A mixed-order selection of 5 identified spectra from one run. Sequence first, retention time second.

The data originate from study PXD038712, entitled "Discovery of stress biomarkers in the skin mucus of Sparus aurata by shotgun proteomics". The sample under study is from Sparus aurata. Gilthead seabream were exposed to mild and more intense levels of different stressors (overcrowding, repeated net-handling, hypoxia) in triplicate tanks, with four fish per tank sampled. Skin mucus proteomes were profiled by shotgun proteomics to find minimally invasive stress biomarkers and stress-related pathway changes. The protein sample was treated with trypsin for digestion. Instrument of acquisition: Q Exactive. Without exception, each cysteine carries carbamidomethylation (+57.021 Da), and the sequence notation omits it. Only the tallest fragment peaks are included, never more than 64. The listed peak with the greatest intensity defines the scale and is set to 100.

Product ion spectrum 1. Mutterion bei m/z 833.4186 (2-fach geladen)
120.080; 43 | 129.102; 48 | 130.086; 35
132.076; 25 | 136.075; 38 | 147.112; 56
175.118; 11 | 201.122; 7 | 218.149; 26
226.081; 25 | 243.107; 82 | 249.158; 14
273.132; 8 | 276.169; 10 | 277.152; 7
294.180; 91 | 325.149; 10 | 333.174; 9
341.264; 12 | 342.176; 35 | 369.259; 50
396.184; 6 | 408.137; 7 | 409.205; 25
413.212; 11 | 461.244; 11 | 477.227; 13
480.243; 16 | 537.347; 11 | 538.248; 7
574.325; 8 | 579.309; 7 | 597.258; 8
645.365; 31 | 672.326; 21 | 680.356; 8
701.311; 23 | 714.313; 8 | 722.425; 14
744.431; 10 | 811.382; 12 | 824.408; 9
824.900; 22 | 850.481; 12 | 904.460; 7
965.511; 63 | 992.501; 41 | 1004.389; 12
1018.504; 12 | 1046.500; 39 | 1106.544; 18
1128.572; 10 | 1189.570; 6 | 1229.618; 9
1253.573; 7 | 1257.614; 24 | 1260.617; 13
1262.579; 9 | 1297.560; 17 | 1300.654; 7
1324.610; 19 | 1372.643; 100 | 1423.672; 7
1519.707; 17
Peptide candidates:
1. RIVPAGQGADYEDFK - 99%
Fragment ions:
* 120.080 = imm. F
* 129.102 = y1-H2O
* 130.086 = y1-NH3
* 136.075 = imm. Y
* 147.112 = y1
* 243.107 = int(GQG)
* 276.169 = y2-H2O
* 277.152 = y2-NH3
* 294.180 = y2
* 341.264 = a3
* 369.259 = b3
* 408.137 = int(DYE)
* 409.205 = y3
* 537.347 = b5
* 538.248 = y4
* 701.311 = y5
* 722.425 = b7
* 824.408 = p-H2O 2+
* 824.900 = p-NH3 2+
* 850.481 = b9
* 965.511 = b10
* 1128.572 = b11
* 1229.618 = a12
* 1257.614 = b12
* 1297.560 = y12
* 1372.643 = b13
* 1519.707 = b14
Elution time: 59.8 minutes

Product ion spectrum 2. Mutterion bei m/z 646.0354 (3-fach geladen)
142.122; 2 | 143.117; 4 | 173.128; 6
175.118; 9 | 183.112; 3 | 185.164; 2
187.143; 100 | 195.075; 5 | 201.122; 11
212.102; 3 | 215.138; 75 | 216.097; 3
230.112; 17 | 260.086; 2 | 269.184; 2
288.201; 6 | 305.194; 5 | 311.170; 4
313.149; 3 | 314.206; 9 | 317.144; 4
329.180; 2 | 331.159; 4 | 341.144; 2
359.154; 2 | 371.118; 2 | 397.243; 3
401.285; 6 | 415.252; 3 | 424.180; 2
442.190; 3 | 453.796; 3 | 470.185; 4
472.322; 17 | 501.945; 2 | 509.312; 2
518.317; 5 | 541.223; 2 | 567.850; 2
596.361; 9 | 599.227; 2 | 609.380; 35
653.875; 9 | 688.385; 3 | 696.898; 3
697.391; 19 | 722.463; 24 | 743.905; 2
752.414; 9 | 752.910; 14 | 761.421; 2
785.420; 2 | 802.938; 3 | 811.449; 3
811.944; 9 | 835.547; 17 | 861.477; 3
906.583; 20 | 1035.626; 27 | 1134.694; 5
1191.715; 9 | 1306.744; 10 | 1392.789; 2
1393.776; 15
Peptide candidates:
1. TLVTQSN[+0.9840]GVEALIHAILR - 99%
Fragment ions:
* 173.128 = int(VT-CO)
* 175.118 = y1
* 183.112 = int(VT-H2O)
* 187.143 = a2
* 201.122 = int(VT)
* 212.102 = int(TQ-H2O)
* 215.138 = b2
* 216.097 = int(QS)
* 230.112 = int(TQ)
* 260.086 = int(SN[+0.9840]G)
* 288.201 = y2
* 305.194 = y5 2+
* 311.170 = int(VTQ-H2O)
* 314.206 = b3
* 317.144 = int(TQS)
* 329.180 = int(VTQ)
* 359.154 = int(SN[+0.9840]GV)
* 397.243 = b4-H2O
* 401.285 = y3
* 415.252 = b4
* 453.796 = y8 2+
* 472.322 = y4
* 509.312 = y9-H2O 2+
* 518.317 = y9 2+
* 567.850 = y10 2+
* 596.361 = y11 2+
* 609.380 = y5
* 653.875 = y12 2+
* 688.385 = y13-H2O 2+
* 697.391 = y13 2+
* 722.463 = y6
* 752.414 = y14-H2O 2+
* 752.910 = y14-NH3 2+
* 761.421 = y14 2+
* 802.938 = y15-H2O 2+
* 811.944 = y15 2+
* 835.547 = y7
* 861.477 = y16 2+
* 906.583 = y8
* 1035.626 = y9
* 1134.694 = y10
* 1191.715 = y11
* 1306.744 = y12
* 1393.776 = y13
Elution time: 148.4 minutes

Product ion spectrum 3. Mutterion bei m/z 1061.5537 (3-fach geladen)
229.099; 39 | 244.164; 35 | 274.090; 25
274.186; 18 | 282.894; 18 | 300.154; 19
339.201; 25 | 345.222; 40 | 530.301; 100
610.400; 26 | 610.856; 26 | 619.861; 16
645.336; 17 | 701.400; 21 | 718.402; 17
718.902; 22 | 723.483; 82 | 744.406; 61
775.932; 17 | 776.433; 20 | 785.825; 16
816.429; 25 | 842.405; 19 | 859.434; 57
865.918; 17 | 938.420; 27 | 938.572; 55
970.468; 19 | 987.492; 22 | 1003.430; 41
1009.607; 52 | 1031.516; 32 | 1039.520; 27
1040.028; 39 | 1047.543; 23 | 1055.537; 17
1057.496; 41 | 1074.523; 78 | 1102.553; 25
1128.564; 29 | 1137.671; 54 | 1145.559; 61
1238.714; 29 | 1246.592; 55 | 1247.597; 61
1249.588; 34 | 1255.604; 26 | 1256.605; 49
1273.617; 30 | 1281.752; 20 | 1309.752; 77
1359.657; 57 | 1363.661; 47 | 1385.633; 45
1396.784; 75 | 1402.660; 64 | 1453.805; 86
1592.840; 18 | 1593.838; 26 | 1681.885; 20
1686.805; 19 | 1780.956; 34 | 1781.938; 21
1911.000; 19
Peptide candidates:
1. RLLNLLSQAQTASGPMVEQASQDGR[+0.9840]GQAVR - 90%
Fragment ions:
* 229.099 = int(PM)
* 274.186 = y2
* 345.222 = y3
* 530.301 = y5
* 610.400 = b5
* 610.856 = b11-H2O 2+
* 619.861 = b11 2+
* 718.402 = b14-H2O 2+
* 718.902 = b14-H2O 2+ M+1
* 723.483 = b6
* 744.406 = y7
* 775.932 = b15 2+
* 776.433 = b15 2+ M+1
* 842.405 = y8-NH3
* 859.434 = y8
* 938.572 = b8
* 970.468 = y9-NH3
* 987.492 = y9
* 1009.607 = b9
* 1055.537 = p-H2O 3+
* 1057.496 = y10-NH3
* 1074.523 = y10
* 1137.671 = b10
* 1145.559 = y11
* 1238.714 = b11
* 1255.604 = y12-H2O
* 1273.617 = y12
* 1281.752 = a12
* 1309.752 = b12
* 1385.633 = y13-NH3
* 1396.784 = b13
* 1402.660 = y13
* 1453.805 = b14
* 1681.885 = b16
* 1780.956 = b17
Elution time: 128.6 minutes

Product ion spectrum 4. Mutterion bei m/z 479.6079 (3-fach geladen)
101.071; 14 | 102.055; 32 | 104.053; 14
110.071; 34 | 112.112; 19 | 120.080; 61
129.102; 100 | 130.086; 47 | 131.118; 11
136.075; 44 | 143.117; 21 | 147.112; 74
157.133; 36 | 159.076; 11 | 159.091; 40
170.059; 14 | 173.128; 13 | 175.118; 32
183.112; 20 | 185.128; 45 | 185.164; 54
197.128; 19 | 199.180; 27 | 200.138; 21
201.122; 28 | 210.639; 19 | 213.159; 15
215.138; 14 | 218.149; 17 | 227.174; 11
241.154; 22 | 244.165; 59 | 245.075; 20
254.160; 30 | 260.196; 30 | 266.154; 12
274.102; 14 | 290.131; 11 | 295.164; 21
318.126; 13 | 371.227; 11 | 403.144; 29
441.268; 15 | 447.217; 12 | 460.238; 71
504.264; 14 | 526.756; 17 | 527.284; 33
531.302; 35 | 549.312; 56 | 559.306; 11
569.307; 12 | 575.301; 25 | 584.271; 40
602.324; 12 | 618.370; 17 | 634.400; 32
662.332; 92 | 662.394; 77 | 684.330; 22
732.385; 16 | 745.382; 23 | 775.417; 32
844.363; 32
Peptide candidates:
1. PRPPTLLSADEIK - 99%
Fragment ions:
* 102.055 = imm. E
* 129.102 = y1-H2O
* 130.086 = y1-NH3
* 147.112 = y1
* 254.160 = b2
* 260.196 = y2
* 266.154 = b5-H2O 2+
* 274.102 = int(SAD)
* 371.227 = y3-H2O
* 403.144 = int(SADE)
* 504.264 = y4
* 531.302 = b5-H2O
* 549.312 = b5
* 575.301 = y5
* 634.400 = a6
* 662.332 = y6
* 662.394 = b6
* 775.417 = y7
Elution time: 69.7 minutes

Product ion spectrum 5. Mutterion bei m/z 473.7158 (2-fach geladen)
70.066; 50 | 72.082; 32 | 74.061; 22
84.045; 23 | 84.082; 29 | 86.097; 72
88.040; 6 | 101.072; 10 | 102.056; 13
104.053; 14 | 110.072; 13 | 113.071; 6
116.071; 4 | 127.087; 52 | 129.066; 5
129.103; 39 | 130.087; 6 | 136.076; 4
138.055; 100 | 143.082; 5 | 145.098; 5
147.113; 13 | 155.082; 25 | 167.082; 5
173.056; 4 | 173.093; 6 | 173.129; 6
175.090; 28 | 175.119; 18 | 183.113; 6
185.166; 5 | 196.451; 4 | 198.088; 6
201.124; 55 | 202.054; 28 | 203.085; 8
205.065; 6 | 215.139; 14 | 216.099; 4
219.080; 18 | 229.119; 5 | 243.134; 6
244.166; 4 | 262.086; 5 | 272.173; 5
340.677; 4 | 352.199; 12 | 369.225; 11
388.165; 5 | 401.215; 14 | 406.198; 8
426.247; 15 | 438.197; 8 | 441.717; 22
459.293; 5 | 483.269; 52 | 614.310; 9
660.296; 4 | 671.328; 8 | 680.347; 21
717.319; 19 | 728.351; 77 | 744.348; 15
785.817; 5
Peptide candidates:
1. AM[+15.9949]GGMGGPPR - 99%
Fragment ions:
* 70.066 = imm. P
* 104.053 = imm. M
* 155.082 = b2-CH4SO
* 175.119 = y1
* 219.080 = b2
* 262.086 = int(M[+15.9949]GG)
* 272.173 = y2
* 352.199 = y3-NH3
* 369.225 = y3
* 406.198 = y9-CH4SO 2+
* 426.247 = y4
* 438.197 = y9 2+
* 441.717 = p-CH4SO 2+
* 483.269 = y5
* 614.310 = y6
* 671.328 = y7
* 728.351 = y8
Elution time: 21.1 minutes